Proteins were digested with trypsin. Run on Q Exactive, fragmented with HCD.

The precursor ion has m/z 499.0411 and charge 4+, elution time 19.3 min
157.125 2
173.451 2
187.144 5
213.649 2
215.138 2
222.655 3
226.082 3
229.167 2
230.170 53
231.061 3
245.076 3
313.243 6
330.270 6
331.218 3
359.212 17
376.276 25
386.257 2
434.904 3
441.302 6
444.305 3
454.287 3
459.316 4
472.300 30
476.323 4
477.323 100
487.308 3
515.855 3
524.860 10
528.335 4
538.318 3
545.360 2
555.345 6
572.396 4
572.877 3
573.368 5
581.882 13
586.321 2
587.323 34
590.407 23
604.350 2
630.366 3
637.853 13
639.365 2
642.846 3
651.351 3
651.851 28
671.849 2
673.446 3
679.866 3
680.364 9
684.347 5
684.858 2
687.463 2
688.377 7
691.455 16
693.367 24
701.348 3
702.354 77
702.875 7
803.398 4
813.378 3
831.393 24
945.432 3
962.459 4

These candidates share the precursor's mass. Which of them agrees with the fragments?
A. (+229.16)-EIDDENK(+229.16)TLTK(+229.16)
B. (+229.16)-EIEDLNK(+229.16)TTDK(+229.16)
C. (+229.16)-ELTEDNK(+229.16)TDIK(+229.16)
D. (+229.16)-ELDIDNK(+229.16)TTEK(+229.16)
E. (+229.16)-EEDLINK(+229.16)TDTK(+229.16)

Answer: A
For the b and y ions, the match counts are 13 for A, 3 for B, 3 for C, 4 for D and 3 for E.

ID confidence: near certain, 99%
Peak identities:
187.144 int(TL-CO)
215.138 int(TL)
230.170 whole tag
231.061 int(DD)
245.076 int(DE)
331.218 a1
359.212 b1
376.276 y1
444.305 a2
454.287 b2-H2O
459.316 y2-H2O
472.300 b2
477.323 y2
515.855 y5-H2O++
524.860 y5++
572.396 y3-H2O
572.877 y6-H2O++
573.368 y6-NH3++
581.882 y6++
587.323 b3
590.407 y3
642.846 b7-H2O++
651.851 b7++
673.446 y4-H2O
691.455 y4
693.367 b8-H2O++
702.354 b4
803.398 a5
813.378 b5-H2O
831.393 b5
945.432 b6